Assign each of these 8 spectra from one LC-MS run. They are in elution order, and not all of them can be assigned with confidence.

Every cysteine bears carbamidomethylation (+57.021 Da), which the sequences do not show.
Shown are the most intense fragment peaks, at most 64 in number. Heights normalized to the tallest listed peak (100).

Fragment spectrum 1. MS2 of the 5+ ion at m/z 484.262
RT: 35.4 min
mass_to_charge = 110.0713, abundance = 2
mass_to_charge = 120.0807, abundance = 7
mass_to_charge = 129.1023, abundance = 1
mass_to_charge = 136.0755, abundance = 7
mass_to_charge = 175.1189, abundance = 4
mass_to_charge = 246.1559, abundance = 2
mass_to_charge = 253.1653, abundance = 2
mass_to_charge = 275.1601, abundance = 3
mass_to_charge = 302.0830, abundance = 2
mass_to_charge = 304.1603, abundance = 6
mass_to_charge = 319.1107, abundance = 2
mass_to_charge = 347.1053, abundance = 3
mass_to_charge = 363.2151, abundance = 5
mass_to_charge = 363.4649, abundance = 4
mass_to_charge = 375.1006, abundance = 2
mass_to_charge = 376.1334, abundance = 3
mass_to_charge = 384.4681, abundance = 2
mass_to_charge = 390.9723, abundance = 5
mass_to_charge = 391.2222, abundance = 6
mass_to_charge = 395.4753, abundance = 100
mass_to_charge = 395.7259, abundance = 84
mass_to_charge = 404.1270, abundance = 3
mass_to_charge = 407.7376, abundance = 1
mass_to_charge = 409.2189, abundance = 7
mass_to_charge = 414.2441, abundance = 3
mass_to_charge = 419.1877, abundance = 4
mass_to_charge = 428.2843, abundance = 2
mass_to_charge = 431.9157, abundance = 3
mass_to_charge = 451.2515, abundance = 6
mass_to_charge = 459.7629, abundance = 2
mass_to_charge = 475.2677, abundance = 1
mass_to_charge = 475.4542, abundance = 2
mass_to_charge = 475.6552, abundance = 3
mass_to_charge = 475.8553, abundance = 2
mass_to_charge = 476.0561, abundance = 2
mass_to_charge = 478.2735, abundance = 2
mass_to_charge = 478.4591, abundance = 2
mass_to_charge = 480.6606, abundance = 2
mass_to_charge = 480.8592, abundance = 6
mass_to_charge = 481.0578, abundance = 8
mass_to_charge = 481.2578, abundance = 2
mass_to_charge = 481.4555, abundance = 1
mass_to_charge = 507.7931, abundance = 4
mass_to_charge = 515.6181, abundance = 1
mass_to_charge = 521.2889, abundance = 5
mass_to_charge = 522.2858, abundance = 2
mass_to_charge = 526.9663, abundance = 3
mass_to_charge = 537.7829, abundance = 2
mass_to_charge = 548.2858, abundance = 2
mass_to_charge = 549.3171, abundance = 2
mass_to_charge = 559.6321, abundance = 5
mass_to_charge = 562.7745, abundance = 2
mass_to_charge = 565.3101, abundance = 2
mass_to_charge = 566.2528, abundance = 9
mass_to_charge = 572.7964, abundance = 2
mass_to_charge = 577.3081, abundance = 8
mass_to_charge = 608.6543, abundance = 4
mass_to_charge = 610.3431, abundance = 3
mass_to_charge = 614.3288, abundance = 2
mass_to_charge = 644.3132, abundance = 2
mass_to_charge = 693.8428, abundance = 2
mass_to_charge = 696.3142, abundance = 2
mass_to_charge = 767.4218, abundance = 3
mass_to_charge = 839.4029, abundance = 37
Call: IRSGYFDERYVLSSRVRTGR (probable)
Calculated mass: 2416.2724 Da
Ion assignments: 839.4029 b7; 481.0578 parent-NH3^5 iso1; 577.3081 b5; 136.0755 imm. Y; 120.0807 imm. F; 480.8592 parent-NH3^5; 451.2515 y8-NH3++; 175.1189 y1; 507.7931 y9-NH3++; 431.9157 y11+++; 414.2441 b4; 526.9663 y13+++; 481.2578 parent-NH3^5 iso2; 480.6606 parent-H2O^5; 644.3132 b10++; 693.8428 b11++; 253.1653 b2-NH3; 548.2858 internal ERYV; 614.3288 y15+++; 562.7745 b9++; 565.3101 y14+++; 549.3171 a5; 459.7629 y8++; 407.7376 y7-NH3++; 481.4555 parent-NH3^5 iso3

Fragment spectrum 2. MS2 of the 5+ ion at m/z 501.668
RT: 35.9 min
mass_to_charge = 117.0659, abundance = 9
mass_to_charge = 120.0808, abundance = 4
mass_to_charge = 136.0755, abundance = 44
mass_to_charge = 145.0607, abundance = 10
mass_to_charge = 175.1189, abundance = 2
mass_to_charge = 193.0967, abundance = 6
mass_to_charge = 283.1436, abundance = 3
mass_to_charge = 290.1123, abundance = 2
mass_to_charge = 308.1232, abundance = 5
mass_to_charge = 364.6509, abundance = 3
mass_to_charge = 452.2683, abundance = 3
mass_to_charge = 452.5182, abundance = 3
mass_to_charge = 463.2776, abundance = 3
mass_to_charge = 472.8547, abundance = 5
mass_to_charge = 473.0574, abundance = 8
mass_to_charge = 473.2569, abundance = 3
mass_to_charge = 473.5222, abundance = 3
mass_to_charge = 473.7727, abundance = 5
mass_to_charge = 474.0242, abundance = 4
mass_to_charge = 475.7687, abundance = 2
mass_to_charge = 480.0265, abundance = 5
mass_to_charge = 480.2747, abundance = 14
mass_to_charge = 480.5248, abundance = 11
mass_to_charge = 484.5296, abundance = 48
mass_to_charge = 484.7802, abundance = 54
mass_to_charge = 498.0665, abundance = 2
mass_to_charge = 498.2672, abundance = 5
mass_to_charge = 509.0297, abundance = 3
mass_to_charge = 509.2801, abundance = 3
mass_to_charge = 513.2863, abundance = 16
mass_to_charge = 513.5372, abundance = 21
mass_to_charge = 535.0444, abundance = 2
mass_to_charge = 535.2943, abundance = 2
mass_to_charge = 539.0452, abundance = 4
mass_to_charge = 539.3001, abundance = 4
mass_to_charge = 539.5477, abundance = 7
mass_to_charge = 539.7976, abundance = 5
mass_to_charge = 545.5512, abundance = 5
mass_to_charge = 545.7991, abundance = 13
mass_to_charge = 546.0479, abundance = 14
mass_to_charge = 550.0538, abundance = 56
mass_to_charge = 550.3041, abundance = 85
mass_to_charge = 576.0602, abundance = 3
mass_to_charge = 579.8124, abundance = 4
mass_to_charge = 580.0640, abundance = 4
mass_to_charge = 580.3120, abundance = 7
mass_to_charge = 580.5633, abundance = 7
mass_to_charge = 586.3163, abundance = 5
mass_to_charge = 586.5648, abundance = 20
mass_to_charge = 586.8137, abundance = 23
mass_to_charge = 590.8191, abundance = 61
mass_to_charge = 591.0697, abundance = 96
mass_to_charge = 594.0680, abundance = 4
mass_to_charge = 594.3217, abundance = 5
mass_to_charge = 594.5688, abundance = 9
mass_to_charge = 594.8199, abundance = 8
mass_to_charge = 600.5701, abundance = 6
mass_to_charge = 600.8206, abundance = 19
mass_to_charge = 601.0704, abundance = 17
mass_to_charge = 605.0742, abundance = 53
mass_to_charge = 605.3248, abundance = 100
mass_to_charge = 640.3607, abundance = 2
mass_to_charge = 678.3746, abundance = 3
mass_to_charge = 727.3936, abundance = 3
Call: SGYFDERYVLSSRVRTGRSIR (uncertain)
Ion assignments: 136.0755 imm. Y; 145.0607 b2; 117.0659 a2; 473.0574 y19^5 iso1; 498.2672 parent-NH3^5; 472.8547 y19^5; 308.1232 b3; 120.0808 imm. F; 473.2569 y19^5 iso2; 463.2776 y12+++; 175.1189 y1; 498.0665 parent-H2O^5; 290.1123 b3-H2O

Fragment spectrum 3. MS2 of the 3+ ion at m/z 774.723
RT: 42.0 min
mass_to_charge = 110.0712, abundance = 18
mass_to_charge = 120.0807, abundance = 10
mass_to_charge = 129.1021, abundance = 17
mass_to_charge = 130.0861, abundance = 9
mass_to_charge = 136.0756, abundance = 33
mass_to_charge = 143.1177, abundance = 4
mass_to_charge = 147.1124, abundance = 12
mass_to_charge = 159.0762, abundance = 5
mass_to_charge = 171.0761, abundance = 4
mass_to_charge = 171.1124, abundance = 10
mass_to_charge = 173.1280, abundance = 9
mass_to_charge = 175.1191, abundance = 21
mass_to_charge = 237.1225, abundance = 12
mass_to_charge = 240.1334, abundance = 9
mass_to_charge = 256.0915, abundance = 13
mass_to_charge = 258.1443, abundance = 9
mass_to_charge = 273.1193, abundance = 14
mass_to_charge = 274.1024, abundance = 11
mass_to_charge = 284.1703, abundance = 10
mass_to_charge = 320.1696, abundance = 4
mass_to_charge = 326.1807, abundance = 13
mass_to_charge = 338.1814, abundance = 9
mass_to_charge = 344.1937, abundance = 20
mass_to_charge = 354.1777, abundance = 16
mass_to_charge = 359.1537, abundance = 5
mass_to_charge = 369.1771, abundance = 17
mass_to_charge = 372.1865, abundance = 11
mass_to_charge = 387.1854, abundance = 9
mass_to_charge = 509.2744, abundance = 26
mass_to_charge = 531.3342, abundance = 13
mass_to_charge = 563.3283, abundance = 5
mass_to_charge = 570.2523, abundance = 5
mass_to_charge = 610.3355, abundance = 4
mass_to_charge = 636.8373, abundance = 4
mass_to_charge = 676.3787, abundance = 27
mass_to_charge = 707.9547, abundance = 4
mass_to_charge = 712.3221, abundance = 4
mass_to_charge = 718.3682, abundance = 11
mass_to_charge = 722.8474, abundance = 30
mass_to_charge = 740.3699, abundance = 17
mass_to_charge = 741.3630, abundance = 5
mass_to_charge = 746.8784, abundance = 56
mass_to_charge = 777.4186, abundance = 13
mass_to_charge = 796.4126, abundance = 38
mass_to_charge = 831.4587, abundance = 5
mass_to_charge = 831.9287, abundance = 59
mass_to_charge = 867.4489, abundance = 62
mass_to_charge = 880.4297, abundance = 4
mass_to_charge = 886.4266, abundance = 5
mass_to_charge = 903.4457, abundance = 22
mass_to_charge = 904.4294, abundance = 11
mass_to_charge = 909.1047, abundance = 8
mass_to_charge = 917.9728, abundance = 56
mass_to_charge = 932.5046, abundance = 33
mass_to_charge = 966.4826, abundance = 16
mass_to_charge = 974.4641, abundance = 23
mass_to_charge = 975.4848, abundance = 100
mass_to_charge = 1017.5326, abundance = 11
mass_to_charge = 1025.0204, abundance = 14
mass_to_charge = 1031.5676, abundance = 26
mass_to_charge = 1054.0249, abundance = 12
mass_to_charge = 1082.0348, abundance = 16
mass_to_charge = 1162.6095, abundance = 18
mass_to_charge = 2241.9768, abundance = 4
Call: GTGGVDTAATGGVFDISNLDRLGK as its M+1 isotope (probable)
Calculated mass: 2320.1659 Da
Ion assignments: 975.4848 y19++; 867.4489 y17++; 831.9287 y16++; 917.9728 y18++; 796.4126 y15++; 354.1777 b5-H2O; 966.4826 y19-H2O++; 1082.0348 y22++; 273.1193 b4; 1025.0204 y20++; 147.1124 y1; 372.1865 b5; 120.0807 imm. F; 130.0861 y1-NH3; 159.0762 b2; 359.1537 internal DTAA; 570.2523 b7-H2O; 712.3221 b9-H2O

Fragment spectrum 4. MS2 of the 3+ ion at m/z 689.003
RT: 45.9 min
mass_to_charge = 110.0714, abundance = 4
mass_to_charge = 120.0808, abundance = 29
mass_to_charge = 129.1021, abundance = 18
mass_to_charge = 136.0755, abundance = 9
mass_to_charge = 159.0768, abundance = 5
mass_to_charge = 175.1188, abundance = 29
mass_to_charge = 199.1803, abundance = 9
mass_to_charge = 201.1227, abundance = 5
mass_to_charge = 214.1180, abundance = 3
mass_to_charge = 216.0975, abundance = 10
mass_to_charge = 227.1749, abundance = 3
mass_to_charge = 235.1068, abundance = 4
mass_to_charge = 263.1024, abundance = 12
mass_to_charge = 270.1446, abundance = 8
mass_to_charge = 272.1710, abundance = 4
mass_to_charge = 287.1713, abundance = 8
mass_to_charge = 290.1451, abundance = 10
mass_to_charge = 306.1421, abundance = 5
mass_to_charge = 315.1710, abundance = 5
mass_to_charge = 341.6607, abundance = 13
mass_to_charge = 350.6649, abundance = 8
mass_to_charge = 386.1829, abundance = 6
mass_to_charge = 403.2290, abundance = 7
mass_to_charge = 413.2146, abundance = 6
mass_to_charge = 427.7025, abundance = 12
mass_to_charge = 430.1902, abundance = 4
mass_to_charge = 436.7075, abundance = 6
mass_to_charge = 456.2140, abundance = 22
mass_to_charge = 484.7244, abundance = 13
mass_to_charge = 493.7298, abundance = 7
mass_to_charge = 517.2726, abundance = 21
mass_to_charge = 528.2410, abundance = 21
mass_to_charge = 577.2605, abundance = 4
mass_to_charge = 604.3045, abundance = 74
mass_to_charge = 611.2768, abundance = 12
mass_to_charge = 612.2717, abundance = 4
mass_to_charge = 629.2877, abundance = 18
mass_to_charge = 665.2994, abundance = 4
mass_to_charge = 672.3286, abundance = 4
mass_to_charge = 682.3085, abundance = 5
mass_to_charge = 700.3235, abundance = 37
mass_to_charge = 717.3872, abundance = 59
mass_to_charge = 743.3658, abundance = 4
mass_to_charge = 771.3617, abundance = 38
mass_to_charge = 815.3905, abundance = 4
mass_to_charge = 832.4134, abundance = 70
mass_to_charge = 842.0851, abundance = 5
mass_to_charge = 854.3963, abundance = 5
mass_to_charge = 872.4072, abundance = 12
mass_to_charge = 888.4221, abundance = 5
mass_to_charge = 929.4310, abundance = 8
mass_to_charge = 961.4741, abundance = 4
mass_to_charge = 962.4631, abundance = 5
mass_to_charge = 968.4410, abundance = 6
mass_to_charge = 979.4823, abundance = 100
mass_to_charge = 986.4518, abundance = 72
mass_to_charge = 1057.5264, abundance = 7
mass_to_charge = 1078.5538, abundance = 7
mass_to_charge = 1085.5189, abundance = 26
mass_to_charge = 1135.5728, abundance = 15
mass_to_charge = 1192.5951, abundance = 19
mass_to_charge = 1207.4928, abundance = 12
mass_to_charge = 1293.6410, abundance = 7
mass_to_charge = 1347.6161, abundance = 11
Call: [+42.0106]-GTGGVDTAATGGVFDISNLDR (probable)
Calculated mass: 2063.9760 Da
Ion assignments: 979.4823 y8; 604.3045 y5; 832.4134 y7; 717.3872 y6; 175.1188 y1; 120.0808 imm. F; 517.2726 y4; 1192.5951 y11; 1135.5728 y10; 263.1024 internal FD; 290.1451 y2; 216.0975 internal TGG; 1293.6410 y12; 1078.5538 y9; 403.2290 y3; 201.1227 internal IS; 962.4631 y8-NH3; 159.0768 internal TG; 815.3905 y7-NH3; 235.1068 internal FD-CO; 430.1902 internal DISN; 961.4741 y8-H2O; 214.1180 internal GGV

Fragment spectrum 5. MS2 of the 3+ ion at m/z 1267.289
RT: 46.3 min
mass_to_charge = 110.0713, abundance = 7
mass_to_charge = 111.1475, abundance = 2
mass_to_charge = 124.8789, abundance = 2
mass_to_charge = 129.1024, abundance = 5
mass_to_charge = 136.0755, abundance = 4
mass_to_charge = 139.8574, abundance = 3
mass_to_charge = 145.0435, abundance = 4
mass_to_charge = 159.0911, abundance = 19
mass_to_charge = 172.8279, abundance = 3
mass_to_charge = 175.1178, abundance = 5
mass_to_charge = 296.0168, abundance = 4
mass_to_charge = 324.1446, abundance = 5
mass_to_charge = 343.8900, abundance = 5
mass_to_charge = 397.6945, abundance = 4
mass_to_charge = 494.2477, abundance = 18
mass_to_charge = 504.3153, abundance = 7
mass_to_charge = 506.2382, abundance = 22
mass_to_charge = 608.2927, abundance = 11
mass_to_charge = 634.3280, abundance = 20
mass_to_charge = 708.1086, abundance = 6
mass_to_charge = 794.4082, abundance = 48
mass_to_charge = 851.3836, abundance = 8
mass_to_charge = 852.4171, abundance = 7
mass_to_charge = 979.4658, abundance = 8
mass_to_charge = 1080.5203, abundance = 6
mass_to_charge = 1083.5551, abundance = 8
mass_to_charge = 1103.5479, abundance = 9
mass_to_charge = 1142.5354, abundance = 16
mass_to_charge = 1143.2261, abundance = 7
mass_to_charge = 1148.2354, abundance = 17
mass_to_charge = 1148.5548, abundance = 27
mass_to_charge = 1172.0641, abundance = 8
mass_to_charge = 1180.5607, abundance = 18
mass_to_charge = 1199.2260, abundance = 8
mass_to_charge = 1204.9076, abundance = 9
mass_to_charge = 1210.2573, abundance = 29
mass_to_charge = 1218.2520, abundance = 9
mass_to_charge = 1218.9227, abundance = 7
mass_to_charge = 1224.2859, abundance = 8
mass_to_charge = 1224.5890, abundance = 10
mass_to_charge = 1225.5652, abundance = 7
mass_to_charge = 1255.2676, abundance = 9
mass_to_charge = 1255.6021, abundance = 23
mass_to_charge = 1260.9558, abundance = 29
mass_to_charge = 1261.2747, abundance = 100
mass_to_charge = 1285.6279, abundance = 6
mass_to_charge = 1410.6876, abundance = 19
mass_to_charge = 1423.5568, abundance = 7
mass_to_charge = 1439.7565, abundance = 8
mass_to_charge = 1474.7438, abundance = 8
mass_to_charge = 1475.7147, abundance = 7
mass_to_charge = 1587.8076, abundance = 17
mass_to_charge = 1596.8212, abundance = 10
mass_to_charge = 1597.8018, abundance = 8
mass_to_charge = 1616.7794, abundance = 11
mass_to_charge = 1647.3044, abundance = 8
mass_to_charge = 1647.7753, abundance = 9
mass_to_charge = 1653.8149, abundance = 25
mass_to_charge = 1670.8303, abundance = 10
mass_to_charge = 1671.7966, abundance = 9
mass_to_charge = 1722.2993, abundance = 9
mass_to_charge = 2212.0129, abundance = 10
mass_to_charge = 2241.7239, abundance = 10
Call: GIWHNNEKSFLIWVNEEDHTRVISMEKGGNMK as its M+1 isotope (probable)
Calculated mass: 3797.8406 Da
Ion assignments: 1261.2747 parent-NH3+++; 794.4082 y14++; 1260.9558 parent-H2O+++; 1210.2573 y30+++; 506.2382 y5; 634.3280 y6; 159.0911 imm. W; 1410.6876 y24++; 494.2477 b4; 1180.5607 y20++; 1587.8076 y14; 608.2927 b5; 2212.0129 b18; 1647.3044 b27++; 979.4658 b8; 1439.7565 b12; 1474.7438 y25++; 1172.0641 y20-NH3++; 851.3836 b7; 110.0713 imm. H; 1225.5652 b20++; 324.1446 internal WH; 129.1024 y1-H2O

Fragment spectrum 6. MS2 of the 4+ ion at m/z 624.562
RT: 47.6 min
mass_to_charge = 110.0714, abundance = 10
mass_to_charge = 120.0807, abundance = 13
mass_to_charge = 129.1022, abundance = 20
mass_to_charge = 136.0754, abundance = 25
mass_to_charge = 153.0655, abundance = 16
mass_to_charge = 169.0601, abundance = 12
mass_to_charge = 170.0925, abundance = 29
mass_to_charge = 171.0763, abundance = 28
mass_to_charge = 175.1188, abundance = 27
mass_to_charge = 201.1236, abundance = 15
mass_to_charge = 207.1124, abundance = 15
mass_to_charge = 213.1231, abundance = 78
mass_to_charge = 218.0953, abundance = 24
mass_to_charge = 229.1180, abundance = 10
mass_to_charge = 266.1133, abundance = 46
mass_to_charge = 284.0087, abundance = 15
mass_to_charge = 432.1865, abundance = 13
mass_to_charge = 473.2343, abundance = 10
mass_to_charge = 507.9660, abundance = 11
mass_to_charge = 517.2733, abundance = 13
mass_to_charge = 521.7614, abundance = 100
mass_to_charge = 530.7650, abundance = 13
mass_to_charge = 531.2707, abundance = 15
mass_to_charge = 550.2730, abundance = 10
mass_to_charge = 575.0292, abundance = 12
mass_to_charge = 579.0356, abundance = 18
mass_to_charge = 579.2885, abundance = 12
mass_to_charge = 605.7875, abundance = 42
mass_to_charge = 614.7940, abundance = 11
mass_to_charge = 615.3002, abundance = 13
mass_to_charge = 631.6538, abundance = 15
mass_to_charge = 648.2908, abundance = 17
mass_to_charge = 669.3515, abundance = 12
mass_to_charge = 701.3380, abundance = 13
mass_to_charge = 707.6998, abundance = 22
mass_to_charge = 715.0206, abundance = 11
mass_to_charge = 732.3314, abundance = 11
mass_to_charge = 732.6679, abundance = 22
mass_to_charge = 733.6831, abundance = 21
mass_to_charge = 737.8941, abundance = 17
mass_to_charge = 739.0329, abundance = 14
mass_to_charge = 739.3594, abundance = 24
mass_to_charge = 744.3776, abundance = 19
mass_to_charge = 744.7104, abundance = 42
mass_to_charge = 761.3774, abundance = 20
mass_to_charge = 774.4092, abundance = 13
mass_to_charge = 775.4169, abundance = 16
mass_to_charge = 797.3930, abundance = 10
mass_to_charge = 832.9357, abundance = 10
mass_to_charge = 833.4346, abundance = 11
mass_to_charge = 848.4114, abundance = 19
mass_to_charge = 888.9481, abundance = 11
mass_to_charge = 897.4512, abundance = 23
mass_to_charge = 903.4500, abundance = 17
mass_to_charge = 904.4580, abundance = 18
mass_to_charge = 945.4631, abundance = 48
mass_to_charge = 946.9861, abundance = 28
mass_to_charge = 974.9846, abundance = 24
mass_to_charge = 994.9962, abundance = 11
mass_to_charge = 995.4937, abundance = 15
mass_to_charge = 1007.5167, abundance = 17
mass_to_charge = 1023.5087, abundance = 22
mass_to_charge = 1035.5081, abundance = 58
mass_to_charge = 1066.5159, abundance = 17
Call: NMQDLVEDLKNKYEDEINKR as its M+1 isotope (probable)
Calculated mass: 2493.2170 Da
Ion assignments: 946.9861 y15++; 175.1188 y1; 136.0754 imm. Y; 218.0953 a2; 897.4512 y14++; 707.6998 y17+++; 904.4580 y7 iso1; 903.4500 y7; 1066.5159 y8; 775.4169 y12++; 531.2707 b13+++; 631.6538 y15+++; 774.4092 y6; 701.3380 b6; 517.2733 y12+++; 669.3515 y16+++; 833.4346 y13++ iso1; 888.9481 y14-NH3++; 832.9357 y13++

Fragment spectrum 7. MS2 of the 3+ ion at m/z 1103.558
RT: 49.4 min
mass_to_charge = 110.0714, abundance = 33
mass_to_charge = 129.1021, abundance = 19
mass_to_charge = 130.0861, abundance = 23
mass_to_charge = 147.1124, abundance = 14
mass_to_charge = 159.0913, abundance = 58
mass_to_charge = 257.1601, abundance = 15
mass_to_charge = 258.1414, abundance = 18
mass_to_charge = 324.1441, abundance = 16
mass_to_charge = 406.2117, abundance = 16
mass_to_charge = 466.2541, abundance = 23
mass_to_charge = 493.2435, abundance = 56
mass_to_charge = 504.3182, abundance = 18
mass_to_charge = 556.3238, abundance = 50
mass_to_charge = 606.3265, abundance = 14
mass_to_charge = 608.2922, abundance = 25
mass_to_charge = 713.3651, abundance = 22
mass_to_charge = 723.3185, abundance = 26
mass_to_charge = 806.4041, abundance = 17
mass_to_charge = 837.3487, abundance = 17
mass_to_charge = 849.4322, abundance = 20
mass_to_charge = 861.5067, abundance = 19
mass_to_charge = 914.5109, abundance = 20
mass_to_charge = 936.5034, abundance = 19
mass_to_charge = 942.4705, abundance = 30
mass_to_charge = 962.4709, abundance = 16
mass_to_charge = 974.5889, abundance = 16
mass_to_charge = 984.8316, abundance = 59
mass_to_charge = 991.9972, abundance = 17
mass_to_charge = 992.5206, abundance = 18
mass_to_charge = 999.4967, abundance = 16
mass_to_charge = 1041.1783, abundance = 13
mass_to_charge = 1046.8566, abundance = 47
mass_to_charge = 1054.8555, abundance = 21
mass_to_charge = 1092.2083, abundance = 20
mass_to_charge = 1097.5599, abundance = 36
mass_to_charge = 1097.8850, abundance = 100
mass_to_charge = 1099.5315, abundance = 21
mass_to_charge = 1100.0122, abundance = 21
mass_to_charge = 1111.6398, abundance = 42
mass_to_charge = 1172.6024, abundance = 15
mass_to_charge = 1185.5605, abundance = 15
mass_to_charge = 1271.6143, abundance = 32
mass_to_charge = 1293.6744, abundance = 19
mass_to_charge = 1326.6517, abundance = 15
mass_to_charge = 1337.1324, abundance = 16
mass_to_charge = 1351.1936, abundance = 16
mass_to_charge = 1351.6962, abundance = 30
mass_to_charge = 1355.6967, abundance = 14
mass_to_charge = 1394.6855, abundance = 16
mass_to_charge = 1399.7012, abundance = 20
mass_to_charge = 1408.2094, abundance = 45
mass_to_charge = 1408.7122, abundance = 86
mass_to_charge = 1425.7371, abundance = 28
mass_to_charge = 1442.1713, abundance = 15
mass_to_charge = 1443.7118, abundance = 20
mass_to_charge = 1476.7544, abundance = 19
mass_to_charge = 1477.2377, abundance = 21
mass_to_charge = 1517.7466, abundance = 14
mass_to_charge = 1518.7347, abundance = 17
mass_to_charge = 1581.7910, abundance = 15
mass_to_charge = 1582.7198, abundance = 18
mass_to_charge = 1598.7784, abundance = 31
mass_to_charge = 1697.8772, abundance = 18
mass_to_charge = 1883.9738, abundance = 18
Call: GIWHNDNKTFLVWVNEEDHLRVISMQK (secure)
Calculated mass: 3307.6561 Da
Ion assignments: 1097.8850 parent-NH3+++; 1408.7122 b23++; 984.8316 y24+++; 159.0913 imm. W; 493.2435 y4; 556.3238 y9++; 1046.8566 y25+++; 1408.2094 y23++; 1111.6398 y9; 1097.5599 parent-H2O+++; 110.0714 imm. H; 1598.7784 y13; 942.4705 y15++; 1351.6962 y22++ iso1; 1425.7371 b12; 723.3185 b6; 608.2922 b5; 130.0861 y1-NH3; 713.3651 b12++; 1099.5315 b18++; 1399.7012 b23-H2O++; 1443.7118 b24-NH3++; 849.4322 y14++; 861.5067 y7; 1476.7544 y24++; 1293.6744 y21++; 129.1021 y1-H2O; 1697.8772 y14; 258.1414 y2-NH3; 837.3487 b7; 806.4041 b13++; 991.9972 y16++; 324.1441 internal WH; 974.5889 y8; 1351.1936 y22++; 406.2117 y3; 1172.6024 y19++; 1326.6517 b11; 257.1601 y2-H2O; 1581.7910 b26++; 606.3265 y5; 1517.7466 b25++; 1355.6967 y11; 147.1124 y1

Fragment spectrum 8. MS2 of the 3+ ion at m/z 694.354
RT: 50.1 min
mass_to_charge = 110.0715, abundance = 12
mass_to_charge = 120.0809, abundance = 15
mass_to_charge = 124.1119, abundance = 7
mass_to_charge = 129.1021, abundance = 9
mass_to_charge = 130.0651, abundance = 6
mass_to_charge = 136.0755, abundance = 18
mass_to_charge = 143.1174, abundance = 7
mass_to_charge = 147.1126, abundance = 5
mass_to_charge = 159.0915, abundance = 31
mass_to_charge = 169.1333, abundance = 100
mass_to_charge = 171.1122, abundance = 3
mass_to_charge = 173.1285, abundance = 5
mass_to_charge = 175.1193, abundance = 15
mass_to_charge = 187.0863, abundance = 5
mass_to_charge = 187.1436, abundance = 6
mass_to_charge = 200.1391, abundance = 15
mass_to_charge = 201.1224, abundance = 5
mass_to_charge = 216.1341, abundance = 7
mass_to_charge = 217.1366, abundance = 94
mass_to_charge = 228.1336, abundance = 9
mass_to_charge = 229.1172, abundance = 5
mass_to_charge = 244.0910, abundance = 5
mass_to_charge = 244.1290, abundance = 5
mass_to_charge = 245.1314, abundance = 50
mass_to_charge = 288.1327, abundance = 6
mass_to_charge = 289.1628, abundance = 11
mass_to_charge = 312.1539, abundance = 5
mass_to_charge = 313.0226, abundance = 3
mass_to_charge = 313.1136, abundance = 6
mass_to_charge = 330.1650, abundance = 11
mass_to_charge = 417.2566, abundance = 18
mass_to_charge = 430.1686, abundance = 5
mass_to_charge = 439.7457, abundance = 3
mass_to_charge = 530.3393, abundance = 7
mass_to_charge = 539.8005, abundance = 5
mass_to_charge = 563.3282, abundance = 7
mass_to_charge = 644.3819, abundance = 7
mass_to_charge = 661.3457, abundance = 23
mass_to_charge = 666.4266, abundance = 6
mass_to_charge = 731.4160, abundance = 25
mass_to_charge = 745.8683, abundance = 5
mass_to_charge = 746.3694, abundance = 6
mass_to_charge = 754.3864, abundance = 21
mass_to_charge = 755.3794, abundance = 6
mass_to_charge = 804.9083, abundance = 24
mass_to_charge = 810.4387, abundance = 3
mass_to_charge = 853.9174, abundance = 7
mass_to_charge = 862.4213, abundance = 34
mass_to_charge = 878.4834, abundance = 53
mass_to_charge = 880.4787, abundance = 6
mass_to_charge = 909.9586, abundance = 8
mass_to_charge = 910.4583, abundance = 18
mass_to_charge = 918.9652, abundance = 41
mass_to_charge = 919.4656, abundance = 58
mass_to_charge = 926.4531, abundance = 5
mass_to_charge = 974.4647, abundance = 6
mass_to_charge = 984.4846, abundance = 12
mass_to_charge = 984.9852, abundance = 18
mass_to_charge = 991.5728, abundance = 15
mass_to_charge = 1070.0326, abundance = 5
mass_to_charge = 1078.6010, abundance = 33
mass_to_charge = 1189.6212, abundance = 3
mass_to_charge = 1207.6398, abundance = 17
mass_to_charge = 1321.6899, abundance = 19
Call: LMLDTWNESIFSNIKNR (secure)
Calculated mass: 2080.0412 Da
Ion assignments: 217.1366 a2; 919.4656 y15++ iso1; 878.4834 y7; 245.1314 b2; 918.9652 y15++; 862.4213 y14++; 1078.6010 y9; 159.0915 imm. W; 731.4160 y6; 804.9083 y13++; 661.3457 y11++; 754.3864 y12++; 1321.6899 y11; 417.2566 y3; 910.4583 y15-NH3++; 984.9852 y16++ iso1; 1207.6398 y10; 200.1391 internal NI-CO; 991.5728 y8; 120.0809 imm. F; 175.1193 y1; 984.4846 y16++; 289.1628 y2; 330.1650 internal LDT; 228.1336 internal NI; 909.9586 y15-H2O++; 644.3819 y5; 853.9174 y14-NH3++; 530.3393 y4; 288.1327 internal TW; 746.3694 y12-NH3++ iso1; 539.8005 y9++; 173.1285 internal SI-CO; 312.1539 internal LDT-H2O; 244.0910 internal NE; 201.1224 internal SI; 745.8683 y12-NH3++; 229.1172 internal LD; 430.1686 internal WNE; 439.7457 y7++; 1189.6212 y10-H2O

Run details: Organism of origin: Homo sapiens. The digesting enzyme was trypsin. Precursor fragmentation: HCD.